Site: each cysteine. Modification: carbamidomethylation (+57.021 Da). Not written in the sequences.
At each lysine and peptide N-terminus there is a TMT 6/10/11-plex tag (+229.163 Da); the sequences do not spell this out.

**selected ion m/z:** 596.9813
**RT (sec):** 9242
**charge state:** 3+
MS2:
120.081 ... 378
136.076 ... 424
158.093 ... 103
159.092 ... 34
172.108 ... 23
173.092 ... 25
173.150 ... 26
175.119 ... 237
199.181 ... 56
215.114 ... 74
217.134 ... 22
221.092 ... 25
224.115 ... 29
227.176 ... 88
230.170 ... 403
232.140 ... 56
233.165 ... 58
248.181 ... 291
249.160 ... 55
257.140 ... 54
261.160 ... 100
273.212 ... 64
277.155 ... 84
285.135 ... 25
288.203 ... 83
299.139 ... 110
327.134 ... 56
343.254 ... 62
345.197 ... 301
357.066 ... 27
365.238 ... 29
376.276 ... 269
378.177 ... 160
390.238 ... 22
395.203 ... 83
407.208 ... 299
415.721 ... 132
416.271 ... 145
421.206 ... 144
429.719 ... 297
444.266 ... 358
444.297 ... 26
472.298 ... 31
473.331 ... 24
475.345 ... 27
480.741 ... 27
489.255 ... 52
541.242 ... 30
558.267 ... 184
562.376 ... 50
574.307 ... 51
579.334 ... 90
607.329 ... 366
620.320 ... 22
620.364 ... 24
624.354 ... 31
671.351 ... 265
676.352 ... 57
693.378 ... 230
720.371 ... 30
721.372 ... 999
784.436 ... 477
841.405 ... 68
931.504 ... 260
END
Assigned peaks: 175.12: y1, 232.14: y2, 395.20: y3, 558.27: y4, 671.35: y5, 784.44: y6, 931.50: y7, 345.20: b1, 444.27: b2, 607.33: b3, 721.37: b4, 429.72: b5++, 158.09: y1-NH3, 215.11: y2-NH3, 378.18: y3-NH3, 541.24: y4-NH3, 841.41: b5-NH3, 421.21: b5-NH3++, 416.27: a2, 579.33: a3, 693.38: a4, 199.18: internal-LL-CO, 221.09: internal-YG, 227.18: internal-LL, 233.17: internal-FL-CO, 249.16: internal-LY-CO, 257.14: internal-HF-CO, 261.16: internal-FL, 277.16: internal-LY, 285.14: internal-HF, 299.14: internal-YY-CO, 327.13: internal-YY, 390.24: internal-LLY, 120.08: imm(F), 136.08: imm(Y), 230.17: tag ion
Proposed sequence: DVYNHFLLYYGR - 99%
Modified residues: only the fixed ones
Chemical formula: C83[13C]4H122N19[15N]O21
Monoisotopic mass: 1787.9198 Da
Precursor mass error: +1.3 ppm
Backbone bonds with an ion: 11 of 11
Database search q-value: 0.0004
Protein: Transcription elongation factor SPT6 (SUPT6H, Q7KZ85)
Protein's organism: Homo sapiens
Residues whose order the peaks leave open: none

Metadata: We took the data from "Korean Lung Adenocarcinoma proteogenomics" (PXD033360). Organism(s): Homo sapiens. Sample conditions: material: lung tissue; clinical group: never-smoker lung adenocarcinoma without EGFR or ALK alteration; extract: tryptic peptides, high-pH reversed-phase fraction, global proteome; fraction: 16. Peptides were produced with trypsin as the protease. The instrument was Q Exactive, and the fragmentation method was HCD.